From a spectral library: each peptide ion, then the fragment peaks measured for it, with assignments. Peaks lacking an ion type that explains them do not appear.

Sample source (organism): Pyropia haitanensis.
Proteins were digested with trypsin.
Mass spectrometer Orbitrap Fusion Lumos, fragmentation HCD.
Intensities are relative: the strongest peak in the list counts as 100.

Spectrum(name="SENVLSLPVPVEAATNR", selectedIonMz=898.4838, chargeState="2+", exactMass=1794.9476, ions=[(175.12, 4, "y(1)"), (217.08, 6, "b(2)"), (331.13, 14, "b(3)"), (402.20, 7, "a(4)"), (430.20, 10, "b(4)"), (532.28, 6, "y(5)"), (630.31, 5, "b(6)"), (857.45, 21, "y(8)"), (1053.57, 100, "y(10)"), (1166.66, 10, "y(11)"), (1366.77, 14, "y(13)")])
Confidence: firm, 99%

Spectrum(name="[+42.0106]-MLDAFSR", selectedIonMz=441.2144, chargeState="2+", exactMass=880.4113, ions=[(104.05, 7, "imm(M)"), (112.09, 4, "imm(R-NH3)"), (120.08, 24, "imm(F)"), (146.06, 93, "a(1)"), (158.09, 8, "y(1)-NH3"), (175.12, 33, "y(1)"), (245.13, 11, "y(2)-NH3"), (259.15, 36, "a(2)"), (402.17, 7, "b(3)"), (409.22, 9, "y(3)"), (480.26, 55, "y(4)"), (595.29, 100, "y(5)"), (708.37, 26, "y(6)")])
Confidence: firm, 99%

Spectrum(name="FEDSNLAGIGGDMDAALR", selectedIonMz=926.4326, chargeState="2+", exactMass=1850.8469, ions=[(175.12, 23, "y(1)"), (249.13, 9, "a(2)"), (277.12, 14, "b(2)"), (392.14, 8, "b(3)"), (430.28, 27, "y(4)"), (479.18, 9, "b(4)"), (676.35, 26, "y(6)"), (905.42, 100, "y(9)"), (1018.50, 19, "y(10)"), (1075.52, 97, "y(11)"), (1146.56, 88, "y(12)"), (1259.63, 24, "y(13)")])
Confidence: firm, 99%

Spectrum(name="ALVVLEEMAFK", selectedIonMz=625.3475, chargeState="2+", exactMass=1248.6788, ions=[(120.08, 7, "imm(F)"), (129.10, 7, "y(1)-H2O"), (147.11, 11, "y(1)"), (157.13, 69, "a(2)"), (171.15, 18, "internal VV-CO"), (185.13, 69, "b(2)"), (199.14, 13, "internal VV"), (203.08, 7, "internal MA"), (213.16, 9, "internal LV"), (284.20, 53, "b(3)"), (294.18, 18, "y(2)"), (365.22, 18, "y(3)"), (383.26, 14, "b(4)"), (461.17, 9, "internal EEMA"), (754.35, 43, "y(6)"), (867.43, 100, "y(7)"), (966.50, 82, "y(8)"), (1065.56, 31, "y(9)")])
Confidence: firm, 99%

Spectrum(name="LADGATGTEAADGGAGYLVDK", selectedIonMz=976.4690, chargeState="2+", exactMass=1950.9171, ions=[(185.13, 28, "b(2)"), (262.14, 54, "y(2)"), (300.16, 27, "b(3)"), (361.21, 39, "y(3)"), (474.30, 44, "y(4)"), (694.39, 48, "y(6)"), (765.41, 32, "y(7)"), (879.46, 86, "y(9)"), (994.49, 65, "y(10)"), (1065.52, 95, "y(11)"), (1136.56, 99, "y(12)"), (1265.62, 69, "y(13)"), (1366.62, 36, "y(14)"), (1423.67, 100, "y(15)"), (1524.70, 62, "y(16)")])
Confidence: firm, 99%